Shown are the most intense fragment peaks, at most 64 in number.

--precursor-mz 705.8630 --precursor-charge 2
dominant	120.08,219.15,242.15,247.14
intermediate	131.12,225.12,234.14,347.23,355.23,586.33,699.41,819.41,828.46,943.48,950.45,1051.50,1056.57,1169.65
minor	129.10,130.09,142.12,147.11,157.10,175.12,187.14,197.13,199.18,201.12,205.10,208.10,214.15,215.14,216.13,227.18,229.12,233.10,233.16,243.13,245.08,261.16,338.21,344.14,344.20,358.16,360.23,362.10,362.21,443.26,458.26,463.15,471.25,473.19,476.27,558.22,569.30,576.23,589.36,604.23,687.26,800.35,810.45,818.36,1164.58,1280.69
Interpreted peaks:
immonium F	120.08
y1-18	129.10
y1-17	130.09
y1	147.11
int. LT-28	187.14
int. LT-18	197.13
int. IS	201.12
int. TM-28	205.10
int. LT	215.14
y2-18	216.13
a2	219.15
int. LE-18	225.12
int. DL	229.12
int. TM	233.10
int. FL-28	233.16
y2	234.14
int. LE	243.13
b2	247.14
int. FL	261.16
int. DDL	344.14
int. FLT-18	344.20
y3	347.23
int. DLE	358.16
b3	360.23
int. MDD	362.10
int. FLT	362.21
y4-18	458.26
int. TMDD	463.15
int. DLEI	471.25
int. DDLE	473.19
y4	476.27
y5	589.36
y7	819.41
y8	950.45
y9	1051.50
y10	1164.58
Putative peptide: VFLTMDDLEISK
Conf.: 0.99
Modified residues: none
Calculated monoisotopic mass: 1409.7112 Da
Share of listed intensity explained: 59%
Bonds covered: 9 of 11
Residues the ladder does not order: V1-F2

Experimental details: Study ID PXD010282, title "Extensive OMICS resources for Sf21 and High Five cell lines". Species in the dataset: Spodoptera frugiperda and Trichoplusia ni. Sample conditions: strain: Sf21; material: cells; extract: tryptic peptides, high pH reversed-phase prefractionated; method: MaxQuant Andromeda peak list, HCD FTMS. Proteins were cut into peptides with trypsin. Fragment m/z values are singly charged equivalents where a charge could be assigned, and as recorded otherwise.